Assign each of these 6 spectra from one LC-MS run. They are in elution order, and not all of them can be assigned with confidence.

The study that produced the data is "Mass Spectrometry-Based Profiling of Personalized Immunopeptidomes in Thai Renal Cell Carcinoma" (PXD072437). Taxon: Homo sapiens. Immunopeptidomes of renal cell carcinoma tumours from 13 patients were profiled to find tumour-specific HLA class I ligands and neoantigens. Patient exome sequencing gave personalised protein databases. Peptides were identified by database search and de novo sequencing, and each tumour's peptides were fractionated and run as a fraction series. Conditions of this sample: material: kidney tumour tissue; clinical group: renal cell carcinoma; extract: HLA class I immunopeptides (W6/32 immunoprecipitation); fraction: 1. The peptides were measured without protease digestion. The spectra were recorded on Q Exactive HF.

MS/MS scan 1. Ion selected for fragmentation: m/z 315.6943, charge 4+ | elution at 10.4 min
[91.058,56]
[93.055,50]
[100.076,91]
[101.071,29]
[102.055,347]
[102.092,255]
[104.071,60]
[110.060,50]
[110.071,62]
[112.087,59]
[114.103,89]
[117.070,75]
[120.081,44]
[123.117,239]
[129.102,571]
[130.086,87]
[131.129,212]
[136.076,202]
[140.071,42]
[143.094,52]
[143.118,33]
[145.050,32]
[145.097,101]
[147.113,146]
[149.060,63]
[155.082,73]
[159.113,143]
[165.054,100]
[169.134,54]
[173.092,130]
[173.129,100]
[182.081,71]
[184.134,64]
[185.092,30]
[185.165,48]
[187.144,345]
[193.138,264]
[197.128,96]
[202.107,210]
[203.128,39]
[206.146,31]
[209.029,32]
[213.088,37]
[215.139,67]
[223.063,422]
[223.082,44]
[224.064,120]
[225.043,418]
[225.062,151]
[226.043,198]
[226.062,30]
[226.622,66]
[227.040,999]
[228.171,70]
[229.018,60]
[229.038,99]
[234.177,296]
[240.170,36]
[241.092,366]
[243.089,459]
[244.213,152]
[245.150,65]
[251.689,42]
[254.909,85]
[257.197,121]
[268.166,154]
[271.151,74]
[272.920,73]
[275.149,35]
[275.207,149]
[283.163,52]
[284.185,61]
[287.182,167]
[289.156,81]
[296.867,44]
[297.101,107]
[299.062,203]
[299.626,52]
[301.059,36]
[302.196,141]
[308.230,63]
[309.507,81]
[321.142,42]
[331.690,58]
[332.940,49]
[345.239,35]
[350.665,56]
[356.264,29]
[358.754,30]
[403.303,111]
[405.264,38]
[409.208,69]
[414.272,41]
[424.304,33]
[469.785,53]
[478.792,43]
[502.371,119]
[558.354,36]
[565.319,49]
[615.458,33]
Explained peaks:
y1: 147.113
y2: 275.207
y3: 403.303
y4: 502.371
y4(2+): 251.689
y5: 615.458
y5(2+): 308.230
y6(2+): 358.754
b2: 173.092
y1-18: 129.102
y1-17: 130.086
y2-18: 257.197
y7-18(2+): 414.272
y8-18(2+): 478.792
b2-18: 155.082
b3-18: 268.166
a2: 145.097
immonium E: 102.055
Proposed peptides:
  ATLEETLVKKK | probable, 90%
Modifications: none
Cleavages seen: 7 of 10
Source protein: PIN2/TERF1-interacting telomerase inhibitor 1 (PINX1, Q96BK5)
Protein positions: 312-322
Residues whose order the peaks leave open: A1-T2, L3-E5

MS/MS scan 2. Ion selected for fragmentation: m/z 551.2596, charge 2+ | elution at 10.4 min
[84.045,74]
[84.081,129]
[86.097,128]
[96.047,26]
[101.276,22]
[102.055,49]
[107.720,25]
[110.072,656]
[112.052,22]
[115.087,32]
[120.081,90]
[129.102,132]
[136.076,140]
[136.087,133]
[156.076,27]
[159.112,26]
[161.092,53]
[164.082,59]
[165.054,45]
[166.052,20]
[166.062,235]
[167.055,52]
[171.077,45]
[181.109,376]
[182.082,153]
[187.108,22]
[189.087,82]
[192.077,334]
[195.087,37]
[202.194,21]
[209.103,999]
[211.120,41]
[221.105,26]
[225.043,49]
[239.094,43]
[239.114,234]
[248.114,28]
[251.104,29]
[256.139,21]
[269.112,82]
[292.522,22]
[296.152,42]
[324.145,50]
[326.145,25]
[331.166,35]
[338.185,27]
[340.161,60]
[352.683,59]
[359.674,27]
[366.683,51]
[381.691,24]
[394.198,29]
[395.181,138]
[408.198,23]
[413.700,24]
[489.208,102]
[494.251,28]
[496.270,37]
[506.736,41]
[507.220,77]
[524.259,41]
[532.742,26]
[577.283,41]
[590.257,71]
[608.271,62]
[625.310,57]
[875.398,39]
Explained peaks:
y1: 182.082
y2: 269.112
y4: 507.220
y5: 608.271
b2: 209.103
b3: 395.181
b4: 494.251
b6(2+): 366.683
y2-18: 251.104
y4-18: 489.208
y5-18: 590.257
y7-18: 875.398
y8-18(2+): 506.736
b5-18: 577.283
b7-18(2+): 408.198
a2: 181.109
int(TS-28): 161.092
int(TS-18): 171.077
int(TS): 189.087
int(TH-28): 211.120
int(TH-18): 221.105
int(TH): 239.114
int(HW-28): 296.152
int(HW): 324.145
int(HTS): 326.145
int(VTH): 338.185
int(THT): 340.161
int(HWVT): 524.259
immonium H: 110.072
immonium Y: 136.076
Proposed peptides:
  AHWVTHTSY | secure, 98%
Modifications: none
Cleavages seen: 7 of 8
Source protein: Replication termination factor 2 (RTF2, Q9BY42)
Protein positions: 296-304
Residues whose order the peaks leave open: A1-H2

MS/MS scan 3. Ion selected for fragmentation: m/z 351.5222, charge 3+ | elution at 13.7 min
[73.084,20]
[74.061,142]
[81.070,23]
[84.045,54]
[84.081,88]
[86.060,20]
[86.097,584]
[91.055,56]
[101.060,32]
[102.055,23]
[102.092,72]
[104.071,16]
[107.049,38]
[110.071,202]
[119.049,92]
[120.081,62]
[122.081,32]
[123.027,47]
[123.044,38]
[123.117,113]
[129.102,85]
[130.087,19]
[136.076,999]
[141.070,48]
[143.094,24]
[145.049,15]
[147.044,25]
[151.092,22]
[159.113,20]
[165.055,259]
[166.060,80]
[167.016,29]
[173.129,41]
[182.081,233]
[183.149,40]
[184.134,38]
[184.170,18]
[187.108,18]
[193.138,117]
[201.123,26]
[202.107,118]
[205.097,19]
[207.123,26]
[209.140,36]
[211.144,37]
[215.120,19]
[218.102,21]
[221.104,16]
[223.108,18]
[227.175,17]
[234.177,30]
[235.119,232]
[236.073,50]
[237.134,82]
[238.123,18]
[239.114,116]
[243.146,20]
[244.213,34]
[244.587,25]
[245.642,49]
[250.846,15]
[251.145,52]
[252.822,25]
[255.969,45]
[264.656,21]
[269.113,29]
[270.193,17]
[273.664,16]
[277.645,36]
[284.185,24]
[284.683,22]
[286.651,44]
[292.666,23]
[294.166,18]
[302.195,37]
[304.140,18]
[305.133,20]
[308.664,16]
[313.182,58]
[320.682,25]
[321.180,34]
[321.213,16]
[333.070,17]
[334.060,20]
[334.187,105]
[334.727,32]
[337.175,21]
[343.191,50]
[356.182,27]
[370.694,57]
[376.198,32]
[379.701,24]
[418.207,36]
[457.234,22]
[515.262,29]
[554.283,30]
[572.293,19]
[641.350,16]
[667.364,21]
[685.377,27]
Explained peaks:
y1: 182.081
y2: 269.113
b2: 211.144
b5(2+): 292.666
b6: 685.377
b6(2+): 343.191
b6-18: 667.364
b6-18(2+): 334.187
a2: 183.149
int(PHVHT): 572.293
immonium T: 74.061
immonium L/I: 86.097
immonium H: 110.071
immonium Y: 136.076
Proposed peptides:
  LPHVHTVSY | favoured, 75%

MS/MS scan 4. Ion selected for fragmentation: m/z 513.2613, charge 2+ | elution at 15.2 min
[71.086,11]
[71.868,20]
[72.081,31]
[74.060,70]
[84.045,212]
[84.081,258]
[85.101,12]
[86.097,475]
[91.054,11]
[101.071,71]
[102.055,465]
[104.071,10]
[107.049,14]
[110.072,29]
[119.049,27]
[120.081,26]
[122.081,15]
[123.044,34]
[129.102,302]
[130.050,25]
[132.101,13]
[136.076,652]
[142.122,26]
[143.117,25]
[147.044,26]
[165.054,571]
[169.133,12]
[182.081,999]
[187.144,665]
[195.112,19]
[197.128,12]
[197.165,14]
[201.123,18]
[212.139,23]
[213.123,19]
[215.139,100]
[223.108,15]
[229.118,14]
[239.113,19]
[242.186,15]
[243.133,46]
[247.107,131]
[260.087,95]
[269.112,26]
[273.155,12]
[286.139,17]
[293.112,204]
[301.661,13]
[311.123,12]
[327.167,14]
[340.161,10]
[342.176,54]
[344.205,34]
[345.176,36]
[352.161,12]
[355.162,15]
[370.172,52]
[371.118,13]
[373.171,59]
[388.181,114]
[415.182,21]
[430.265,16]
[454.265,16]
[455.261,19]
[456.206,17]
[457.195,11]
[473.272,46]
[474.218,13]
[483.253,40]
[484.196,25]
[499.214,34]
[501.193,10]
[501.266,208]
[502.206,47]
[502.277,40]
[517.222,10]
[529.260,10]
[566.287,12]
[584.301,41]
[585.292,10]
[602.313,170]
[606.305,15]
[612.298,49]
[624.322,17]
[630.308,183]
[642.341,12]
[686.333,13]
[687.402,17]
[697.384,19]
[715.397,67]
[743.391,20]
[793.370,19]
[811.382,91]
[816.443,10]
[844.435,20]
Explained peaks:
y1: 182.081
y2: 311.123
y7: 811.382
b2: 215.139
b4: 430.265
b6: 602.313
b6(2+): 301.661
b7: 715.397
b8: 844.435
y2-18: 293.112
y7-18: 793.370
b2-18: 197.128
b6-18: 584.301
b6-17: 585.292
b7-18: 697.384
a1: 74.060
a2: 187.144
a7: 687.402
a8: 816.443
int(DL-28): 201.123
int(DL): 229.118
int(IK): 242.186
int(LE): 243.133
int(SGD): 260.087
int(KSG): 273.155
int(GDL): 286.139
int(SGDL): 373.171
int(KSGD): 388.181
int(GDLE): 415.182
immonium E-18: 84.045
immonium K-17: 84.081
immonium L/I: 86.097
immonium E: 102.055
immonium Y: 136.076
Proposed peptides:
  TIKSGDLEY | probable, 85%
Modifications: none
Cleavages seen: 5 of 8
Source protein: C1GALT1-specific chaperone 1 (C1GALT1C1, Q96EU7)
Protein positions: 172-180
Residues whose order the peaks leave open: T1-I2, K3-S4, G5-D6

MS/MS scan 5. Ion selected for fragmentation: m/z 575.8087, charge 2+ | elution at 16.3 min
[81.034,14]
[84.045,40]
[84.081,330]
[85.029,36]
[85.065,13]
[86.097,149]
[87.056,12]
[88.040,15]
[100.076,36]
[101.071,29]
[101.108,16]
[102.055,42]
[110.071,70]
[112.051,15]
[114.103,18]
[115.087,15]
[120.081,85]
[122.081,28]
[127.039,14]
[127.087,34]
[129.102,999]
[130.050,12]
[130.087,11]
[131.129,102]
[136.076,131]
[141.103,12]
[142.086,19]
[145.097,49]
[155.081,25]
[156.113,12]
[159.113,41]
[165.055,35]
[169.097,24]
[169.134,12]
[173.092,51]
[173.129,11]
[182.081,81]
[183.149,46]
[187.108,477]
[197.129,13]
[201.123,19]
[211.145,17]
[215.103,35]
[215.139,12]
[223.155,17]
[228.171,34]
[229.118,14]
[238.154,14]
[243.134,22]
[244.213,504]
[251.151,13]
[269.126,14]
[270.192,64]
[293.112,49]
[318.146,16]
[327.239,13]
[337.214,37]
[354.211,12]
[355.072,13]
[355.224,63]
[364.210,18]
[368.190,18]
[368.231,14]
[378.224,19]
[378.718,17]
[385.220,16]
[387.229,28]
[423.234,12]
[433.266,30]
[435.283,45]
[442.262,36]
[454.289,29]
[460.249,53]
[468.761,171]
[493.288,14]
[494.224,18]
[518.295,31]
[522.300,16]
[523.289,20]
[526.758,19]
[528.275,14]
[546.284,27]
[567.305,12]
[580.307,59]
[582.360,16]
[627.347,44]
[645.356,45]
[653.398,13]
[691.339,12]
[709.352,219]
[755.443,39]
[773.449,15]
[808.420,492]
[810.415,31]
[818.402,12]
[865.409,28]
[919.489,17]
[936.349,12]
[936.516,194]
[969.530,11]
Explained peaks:
y1: 182.081
y4: 580.307
y5: 709.352
y6: 808.420
y7: 936.516
y7(2+): 468.761
y8(2+): 518.295
b2: 215.103
b4: 442.262
b6(2+): 364.210
b8: 969.530
y2-18: 293.112
y5-18: 691.339
y7-17: 919.489
y7-17(2+): 460.249
a1: 88.040
a2: 187.108
int(VKV): 327.239
int(VER): 385.220
int(ERIE): 528.275
immonium E-18: 84.045
immonium K-17: 84.081
immonium L/I: 86.097
immonium K: 101.108
immonium E: 102.055
immonium Y: 136.076
Proposed peptides:
  DVKVERIEY | secure, 98%
Modifications: none
Cleavages seen: 7 of 8
Source protein: Vacuolar protein sorting-associated protein 29 (VPS29, Q9UBQ0)
Protein positions: 171-179
Residues whose order the peaks leave open: I7-E8

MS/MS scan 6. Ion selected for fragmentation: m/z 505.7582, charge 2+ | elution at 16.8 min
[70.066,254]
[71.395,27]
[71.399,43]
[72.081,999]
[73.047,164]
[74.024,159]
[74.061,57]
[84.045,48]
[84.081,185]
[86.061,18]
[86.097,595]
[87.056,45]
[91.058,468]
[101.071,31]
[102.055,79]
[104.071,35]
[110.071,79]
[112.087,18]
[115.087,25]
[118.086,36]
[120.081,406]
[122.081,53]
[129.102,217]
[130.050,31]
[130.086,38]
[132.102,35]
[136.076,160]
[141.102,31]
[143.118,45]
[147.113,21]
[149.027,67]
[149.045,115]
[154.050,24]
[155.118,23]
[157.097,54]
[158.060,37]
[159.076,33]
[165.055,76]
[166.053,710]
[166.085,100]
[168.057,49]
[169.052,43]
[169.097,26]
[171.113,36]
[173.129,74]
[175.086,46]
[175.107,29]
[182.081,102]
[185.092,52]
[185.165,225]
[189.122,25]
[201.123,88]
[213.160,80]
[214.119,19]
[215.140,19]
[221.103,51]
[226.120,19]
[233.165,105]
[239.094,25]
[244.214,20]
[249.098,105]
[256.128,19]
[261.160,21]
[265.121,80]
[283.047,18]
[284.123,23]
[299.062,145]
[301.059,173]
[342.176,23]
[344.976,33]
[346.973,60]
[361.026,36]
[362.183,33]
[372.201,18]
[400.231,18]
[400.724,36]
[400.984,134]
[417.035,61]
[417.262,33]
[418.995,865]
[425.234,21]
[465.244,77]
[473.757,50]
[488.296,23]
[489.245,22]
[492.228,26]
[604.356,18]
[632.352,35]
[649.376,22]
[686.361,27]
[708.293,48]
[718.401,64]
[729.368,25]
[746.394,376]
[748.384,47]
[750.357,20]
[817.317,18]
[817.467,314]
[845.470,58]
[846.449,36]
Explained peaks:
y1: 166.053
y2: 265.121
y7: 750.357
b2: 261.160
b3: 417.262
b4: 488.296
b6: 632.352
b7: 746.394
b8: 845.470
y1-64: 102.055
y2-64: 201.123
y7-64: 686.361
b3-17: 400.231
b7-17: 729.368
a2: 233.165
a6: 604.356
a7: 718.401
a8: 817.467
precursor-64(2+): 473.757
int(RAGS): 372.201
immonium V: 72.081
immonium L/I: 86.097
immonium N: 87.056
immonium R-17: 112.087
immonium F: 120.081
Proposed peptides:
  FLRAGSNVM[+15.9949] | probable, 85%
Modifications: oxidation on M9
Cleavages seen: 6 of 8
Residues whose order the peaks leave open: F1-L2, G5-S6